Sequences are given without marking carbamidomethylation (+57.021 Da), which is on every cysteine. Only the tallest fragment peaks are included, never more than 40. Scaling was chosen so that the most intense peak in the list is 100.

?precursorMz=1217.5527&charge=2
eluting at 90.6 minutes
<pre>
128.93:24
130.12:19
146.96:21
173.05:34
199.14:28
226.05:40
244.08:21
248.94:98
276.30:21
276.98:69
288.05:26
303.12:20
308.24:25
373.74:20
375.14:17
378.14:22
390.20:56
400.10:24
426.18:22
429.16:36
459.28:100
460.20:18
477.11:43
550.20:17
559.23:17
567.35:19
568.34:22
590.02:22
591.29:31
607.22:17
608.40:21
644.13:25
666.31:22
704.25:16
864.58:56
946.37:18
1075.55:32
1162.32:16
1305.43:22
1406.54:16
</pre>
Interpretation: (+26.02)-SYLSMVGSCCTSPNPTVCFLK
How sure: 0.90
Calculated monoisotopic mass: 2433.0837 Da
Mass error: +2.9 ppm
Share of listed intensity explained: 55%
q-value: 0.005
From protein: Vitamin D-binding protein (GC, Q3MHN5)
Taxon: Bos taurus
Order taken from the database: S1-Y2, V6-T11, P13-T16, C18-L20
Fragment matches: y1 +K = 146.96; y4 +CFL = 567.35; y5 +V = 666.31; y9 = 1075.55; y10 +S = 1162.32; b2 +(+26.02)-SY = 276.98; b3 +L = 390.20; b4 +S = 477.11; b5 +M = 608.40; y1-H2O = 128.93; y4-NH3 = 550.20; y12-NH3 = 1406.54; b4-H2O = 459.28; b5-H2O = 590.02; a2 = 248.94; y7 or y15^2 = 864.58; b4-H2O isotope = 460.20

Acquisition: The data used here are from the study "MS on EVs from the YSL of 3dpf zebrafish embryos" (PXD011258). The analysed material came from Danio rerio. Digested with trypsin. Note that the data were acquired on LTQ Orbitrap with HCD fragmentation. The fragment scans are low resolution (about ±0.5 m/z).